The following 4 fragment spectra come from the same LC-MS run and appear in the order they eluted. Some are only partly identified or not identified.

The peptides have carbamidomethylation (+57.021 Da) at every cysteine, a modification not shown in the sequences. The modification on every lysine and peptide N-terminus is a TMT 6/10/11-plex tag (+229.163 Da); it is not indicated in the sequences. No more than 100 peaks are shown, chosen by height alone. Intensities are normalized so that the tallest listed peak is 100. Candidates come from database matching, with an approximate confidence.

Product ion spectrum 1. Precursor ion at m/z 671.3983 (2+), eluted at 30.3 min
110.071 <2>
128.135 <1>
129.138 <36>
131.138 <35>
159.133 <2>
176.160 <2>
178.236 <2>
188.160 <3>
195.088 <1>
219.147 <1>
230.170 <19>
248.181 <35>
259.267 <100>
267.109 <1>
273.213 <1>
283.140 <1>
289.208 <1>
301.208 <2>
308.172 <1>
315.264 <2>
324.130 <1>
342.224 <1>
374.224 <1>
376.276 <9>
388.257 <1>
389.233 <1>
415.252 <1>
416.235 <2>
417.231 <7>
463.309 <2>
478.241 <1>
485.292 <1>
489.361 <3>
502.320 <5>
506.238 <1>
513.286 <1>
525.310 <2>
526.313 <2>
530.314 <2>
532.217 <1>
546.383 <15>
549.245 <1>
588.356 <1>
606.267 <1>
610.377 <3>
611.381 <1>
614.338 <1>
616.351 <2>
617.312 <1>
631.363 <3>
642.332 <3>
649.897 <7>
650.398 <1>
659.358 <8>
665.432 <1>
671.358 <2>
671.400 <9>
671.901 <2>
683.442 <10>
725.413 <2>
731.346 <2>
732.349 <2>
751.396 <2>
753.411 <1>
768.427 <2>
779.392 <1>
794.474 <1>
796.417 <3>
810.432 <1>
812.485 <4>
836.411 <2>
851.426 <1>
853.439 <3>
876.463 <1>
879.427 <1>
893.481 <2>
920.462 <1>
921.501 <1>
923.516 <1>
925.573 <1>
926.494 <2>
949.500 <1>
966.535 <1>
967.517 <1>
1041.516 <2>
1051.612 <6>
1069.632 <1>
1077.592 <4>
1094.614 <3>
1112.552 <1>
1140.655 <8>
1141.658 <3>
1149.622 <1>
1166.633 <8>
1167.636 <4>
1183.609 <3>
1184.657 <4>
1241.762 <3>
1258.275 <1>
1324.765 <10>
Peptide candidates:
  ADAATHIGK [40%]
  ADAATHGIK [30%]
Peak identities, taking the likeliest candidate:
ion	m/z
y1	376.28
y3	546.38
y4	683.44
y4^2	342.22
b1	301.21
b2	416.24
b5	659.36
b6	796.42
y4-H2O	665.43
a1	273.21
a5	631.36
a6	768.43
prec^2	671.40
imm(H)	110.07
whole tag	230.17
reporter ion	128.14
reporter ion	129.14
reporter ion	131.14
prec^2+i	671.90

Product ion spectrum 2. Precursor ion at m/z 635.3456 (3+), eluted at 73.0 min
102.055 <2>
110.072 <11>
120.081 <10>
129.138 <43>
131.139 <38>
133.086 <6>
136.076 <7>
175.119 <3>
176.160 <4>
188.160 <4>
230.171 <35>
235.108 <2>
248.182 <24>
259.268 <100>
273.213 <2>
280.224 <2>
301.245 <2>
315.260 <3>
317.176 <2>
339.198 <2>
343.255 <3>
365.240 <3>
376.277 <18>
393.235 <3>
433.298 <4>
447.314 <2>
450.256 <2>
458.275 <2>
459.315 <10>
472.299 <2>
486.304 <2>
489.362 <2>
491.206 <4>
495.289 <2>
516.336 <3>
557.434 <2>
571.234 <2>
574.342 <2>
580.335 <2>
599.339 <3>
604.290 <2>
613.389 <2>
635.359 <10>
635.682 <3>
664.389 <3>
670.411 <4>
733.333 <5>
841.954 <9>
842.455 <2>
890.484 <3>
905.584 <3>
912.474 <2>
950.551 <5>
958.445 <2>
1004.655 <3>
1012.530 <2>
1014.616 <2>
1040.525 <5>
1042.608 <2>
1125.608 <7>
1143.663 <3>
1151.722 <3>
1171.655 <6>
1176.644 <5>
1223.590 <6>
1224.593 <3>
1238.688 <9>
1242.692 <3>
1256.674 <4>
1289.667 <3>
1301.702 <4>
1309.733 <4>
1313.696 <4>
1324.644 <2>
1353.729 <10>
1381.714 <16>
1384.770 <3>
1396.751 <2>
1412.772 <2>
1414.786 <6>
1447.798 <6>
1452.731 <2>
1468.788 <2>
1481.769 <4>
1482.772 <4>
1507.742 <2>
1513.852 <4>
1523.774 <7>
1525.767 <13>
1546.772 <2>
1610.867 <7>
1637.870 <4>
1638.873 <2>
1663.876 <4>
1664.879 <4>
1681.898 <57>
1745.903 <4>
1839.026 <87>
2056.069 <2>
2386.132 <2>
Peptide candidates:
  YGLTPEQIIDM[Oxidation]K plus a sodium ion in place of a proton (+21.982 Da), site not determined [40%]
Peak identities:
ion	m/z
y1	376.28
b1	393.24
b2	450.26
b4	664.39
b6	912.47
b7	1040.53
b10	1381.71
y2-CH4SO	459.32
y3-CH4SO	574.34
y8-CH4SO	1176.64
y11-CH4SO	1447.80
a1	365.24
a7	1012.53
a10	1353.73
imm(Y)	136.08
whole tag	230.17
reporter ion	129.14
reporter ion	131.14

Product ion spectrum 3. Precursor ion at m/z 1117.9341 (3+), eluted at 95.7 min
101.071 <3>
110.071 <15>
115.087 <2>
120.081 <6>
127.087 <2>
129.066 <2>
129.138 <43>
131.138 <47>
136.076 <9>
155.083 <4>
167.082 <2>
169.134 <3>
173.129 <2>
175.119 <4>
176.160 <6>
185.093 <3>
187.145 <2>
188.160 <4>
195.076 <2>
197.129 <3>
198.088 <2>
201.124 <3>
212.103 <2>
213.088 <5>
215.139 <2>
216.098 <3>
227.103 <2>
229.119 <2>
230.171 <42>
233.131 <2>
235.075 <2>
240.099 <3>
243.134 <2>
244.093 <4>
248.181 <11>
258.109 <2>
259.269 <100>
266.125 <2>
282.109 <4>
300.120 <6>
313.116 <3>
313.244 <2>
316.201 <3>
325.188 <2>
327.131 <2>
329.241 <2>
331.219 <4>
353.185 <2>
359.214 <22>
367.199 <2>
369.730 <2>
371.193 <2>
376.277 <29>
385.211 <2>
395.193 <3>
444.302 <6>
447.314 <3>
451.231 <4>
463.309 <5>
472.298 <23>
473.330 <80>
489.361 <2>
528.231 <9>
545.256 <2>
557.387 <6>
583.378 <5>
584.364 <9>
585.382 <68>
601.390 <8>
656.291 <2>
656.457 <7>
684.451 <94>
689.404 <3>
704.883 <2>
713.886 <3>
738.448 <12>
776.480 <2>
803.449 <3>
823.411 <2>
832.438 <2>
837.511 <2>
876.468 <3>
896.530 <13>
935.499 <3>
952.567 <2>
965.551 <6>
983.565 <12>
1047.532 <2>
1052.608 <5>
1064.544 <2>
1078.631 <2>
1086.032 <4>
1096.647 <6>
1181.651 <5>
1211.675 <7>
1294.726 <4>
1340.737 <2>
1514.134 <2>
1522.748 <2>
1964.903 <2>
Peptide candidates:
  EILVPDSIDQSM[Oxidation]IEQLLETNVHQPK via the M+1 peak [90%]
  EILVPDSIDQSM[Oxidation]IEQ[Deamidated]LLETNVHQPK [5%]
PTMs: oxidation on M12
Formula: C141[13C]8H246N34[15N]2O48S
Monoisotopic mass: 3349.7845 Da
Residues the ladder does not order: P5-D6, Q10-L16, T19-N20
Peak identities, taking the likeliest candidate:
ion	m/z
y1	376.28
y2	473.33
y3	601.39
y4	738.45
y4^2	369.73
y5	837.51
y7	1052.61
y8	1181.65
y9	1294.73
b1	359.21
b2	472.30
b3	585.38
b4	684.45
b6	896.53
b7	983.57
b8	1096.65
b9	1211.68
y3-H2O	583.38
y3-NH3	584.36
b7-H2O	965.55
b8-H2O	1078.63
a1	331.22
a2	444.30
a3	557.39
a4	656.46
internal VP-CO	169.13
internal SI-CO	173.13
internal PD-CO	185.09
internal VP	197.13
internal QS-H2O	198.09
internal SI	201.12
internal PD	213.09
internal IE-CO	215.14
internal QS	216.10
internal ID	229.12
internal SM[Oxidation]	235.08
internal EQ-H2O	240.10
internal IE	243.13
internal DQ	244.09
internal EQ	258.11
internal HQ	266.13
internal PDS-H2O	282.11
internal PDS	300.12
internal IEQ-H2O	353.19
internal IEQ	371.19
internal PDSID	528.23
internal PDSIDQ	656.29
imm(Q)	101.07
imm(H)	110.07
whole tag	230.17
reporter ion	129.14
reporter ion	131.14

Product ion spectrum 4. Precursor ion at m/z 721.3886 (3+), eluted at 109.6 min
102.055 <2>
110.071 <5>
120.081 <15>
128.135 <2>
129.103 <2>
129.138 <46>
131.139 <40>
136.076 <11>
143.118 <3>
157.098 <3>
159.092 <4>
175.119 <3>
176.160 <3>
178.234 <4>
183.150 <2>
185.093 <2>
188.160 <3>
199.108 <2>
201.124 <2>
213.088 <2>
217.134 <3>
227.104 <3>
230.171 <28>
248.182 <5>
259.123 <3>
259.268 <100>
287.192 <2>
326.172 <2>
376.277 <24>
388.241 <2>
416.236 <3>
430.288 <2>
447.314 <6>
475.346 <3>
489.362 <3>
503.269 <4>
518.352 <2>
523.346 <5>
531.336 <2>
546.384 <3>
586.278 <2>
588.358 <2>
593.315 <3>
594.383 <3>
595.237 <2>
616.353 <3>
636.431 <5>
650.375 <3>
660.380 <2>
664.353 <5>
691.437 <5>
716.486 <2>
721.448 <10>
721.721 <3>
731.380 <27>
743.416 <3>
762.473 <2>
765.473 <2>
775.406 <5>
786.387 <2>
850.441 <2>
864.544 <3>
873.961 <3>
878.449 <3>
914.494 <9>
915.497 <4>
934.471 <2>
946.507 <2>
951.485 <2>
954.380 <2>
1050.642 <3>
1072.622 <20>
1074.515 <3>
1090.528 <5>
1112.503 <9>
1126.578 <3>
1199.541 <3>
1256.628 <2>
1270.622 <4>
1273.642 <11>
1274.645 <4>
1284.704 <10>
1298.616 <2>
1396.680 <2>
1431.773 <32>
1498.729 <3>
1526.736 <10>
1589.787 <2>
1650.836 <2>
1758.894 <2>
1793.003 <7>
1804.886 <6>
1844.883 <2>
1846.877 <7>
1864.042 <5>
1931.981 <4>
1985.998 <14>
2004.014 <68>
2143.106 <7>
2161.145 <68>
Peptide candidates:
  GESLDFPDSVVELFK with a sodium ion in place of a proton (+21.982 Da); the site is not settled [90%]
Peak identities:
ion	m/z
y1	376.28
y2	523.35
y3	636.43
y4	765.47
y5	864.54
y7	1050.64
y9	1284.70
y10	1431.77
y13^2	873.96
b1	287.19
b2	416.24
b3	503.27
b4	616.35
b5	731.38
b6	878.45
b8	1112.50
b9	1199.54
b10	1298.62
b12	1526.74
a2	388.24
a4	588.36
a10	1270.62
a12	1498.73
imm(E)	102.06
imm(F)	120.08
whole tag	230.17
reporter ion	128.14
reporter ion	129.14
reporter ion	131.14

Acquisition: organism=Bacillus subtilis PY79. Experimental condition: strain: PY79; material: mature spores; extract: high pH reversed-phase peptide fraction; fraction: 4. The protein sample was treated with trypsin for digestion. MS used: Orbitrap Fusion.